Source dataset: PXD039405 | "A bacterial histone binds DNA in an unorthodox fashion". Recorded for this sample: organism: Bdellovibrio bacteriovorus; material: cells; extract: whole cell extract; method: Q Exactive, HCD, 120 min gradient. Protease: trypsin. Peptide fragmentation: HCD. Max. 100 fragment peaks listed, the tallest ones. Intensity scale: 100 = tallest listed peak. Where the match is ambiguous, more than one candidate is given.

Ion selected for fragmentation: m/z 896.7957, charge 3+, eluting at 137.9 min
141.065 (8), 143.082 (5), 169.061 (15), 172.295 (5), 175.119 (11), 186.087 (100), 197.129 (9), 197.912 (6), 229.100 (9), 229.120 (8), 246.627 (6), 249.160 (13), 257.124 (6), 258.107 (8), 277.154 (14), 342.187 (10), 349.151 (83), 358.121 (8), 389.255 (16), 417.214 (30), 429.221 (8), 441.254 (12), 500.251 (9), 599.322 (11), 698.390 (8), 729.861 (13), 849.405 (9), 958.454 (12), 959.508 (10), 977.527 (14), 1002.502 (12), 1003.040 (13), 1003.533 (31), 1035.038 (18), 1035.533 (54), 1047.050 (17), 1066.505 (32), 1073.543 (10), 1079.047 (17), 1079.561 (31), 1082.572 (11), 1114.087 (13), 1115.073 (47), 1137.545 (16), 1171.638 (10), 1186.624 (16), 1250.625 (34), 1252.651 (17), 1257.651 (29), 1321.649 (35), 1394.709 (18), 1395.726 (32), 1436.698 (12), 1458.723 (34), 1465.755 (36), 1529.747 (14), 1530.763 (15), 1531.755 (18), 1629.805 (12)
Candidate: ANYLASPMLVVAHALAGNMM(ox)IDITR (prob. 0.50); else ANYLASPMLVVAHALAGNM(ox)MIDITR (prob. 0.45)
Precursor neutral mass: 2687.365 Da
Fragment annotation, taking the likeliest candidate: 175.119 y1 | 389.255 y3 | 1066.505 y9 | 1137.545 y10 | 1250.625 y11 | 1321.649 y12 | 1458.723 y13 | 729.861 y13++ | 1529.747 y14 | 1035.038 y19++ | 1114.087 y21++ | 186.087 b2 | 349.151 b3 | 1257.651 b24++ | 1002.502 y9-CH4SO | 1073.543 y10-CH4SO | 1186.624 y11-CH4SO | 1465.755 y14-CH4SO | 1003.040 y19-CH4SO++ | 169.061 b2-NH3 | 229.100 PM internal | 229.120 ID internal | 249.160 YL-CO internal | 277.154 YL internal | 342.187 PML internal | 429.221 SPML internal | 441.254 PMLV internal | 1530.763 y14 isotope | 1531.755 y14 2nd isotope